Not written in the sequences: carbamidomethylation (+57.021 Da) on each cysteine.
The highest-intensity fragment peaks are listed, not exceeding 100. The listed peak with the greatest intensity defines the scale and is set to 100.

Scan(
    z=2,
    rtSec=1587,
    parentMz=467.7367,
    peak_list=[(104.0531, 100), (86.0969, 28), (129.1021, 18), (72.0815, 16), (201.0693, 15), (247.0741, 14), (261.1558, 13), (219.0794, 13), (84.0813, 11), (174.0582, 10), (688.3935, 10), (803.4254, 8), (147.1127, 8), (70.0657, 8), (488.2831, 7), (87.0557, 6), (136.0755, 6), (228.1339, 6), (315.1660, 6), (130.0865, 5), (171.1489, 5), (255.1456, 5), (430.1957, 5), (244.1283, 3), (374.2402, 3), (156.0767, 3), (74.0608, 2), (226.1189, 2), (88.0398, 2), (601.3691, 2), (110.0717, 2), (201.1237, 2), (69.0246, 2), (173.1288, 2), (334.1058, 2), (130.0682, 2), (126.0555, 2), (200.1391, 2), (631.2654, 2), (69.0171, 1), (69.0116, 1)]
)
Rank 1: MDSLNLNK
Certainty: very high
Mods: none
Chemical formula: C38H67N11O14S
Precursor error: -0.1 ppm
Organism: Escherichia coli
Precursor neutral mass: 933.459 Da
Fragment assignments: {"84.0813": "imm K-17", "86.0969": "imm L/I", "87.0557": "imm N", "88.0398": "imm D", "104.0531": "imm M", "129.1021": "y1-18", "130.0865": "y1-17", "147.1127": "y1", "173.1288": "internal SL-28", "200.1391": "internal LN-28", "201.1237": "internal SL", "219.0794": "a2", "228.1339": "internal LN", "244.1283": "y2-17", "247.0741": "b2", "261.1558": "y2", "315.1660": "internal SLN", "334.1058": "b3", "374.2402": "y3", "430.1957": "internal DSLN", "488.2831": "y4", "601.3691": "y5", "688.3935": "y6", "803.4254": "y7"}

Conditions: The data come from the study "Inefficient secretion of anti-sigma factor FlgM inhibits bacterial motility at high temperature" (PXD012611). Species sampled: Escherichia coli. Sample conditions: run type: fraction series; material: cells; pool: peptides of all growth temperatures (37°C and 42°C); extract: high pH reversed-phase peptide fraction. Digested with trypsin. Measurements were performed with Q Exactive as the instrument.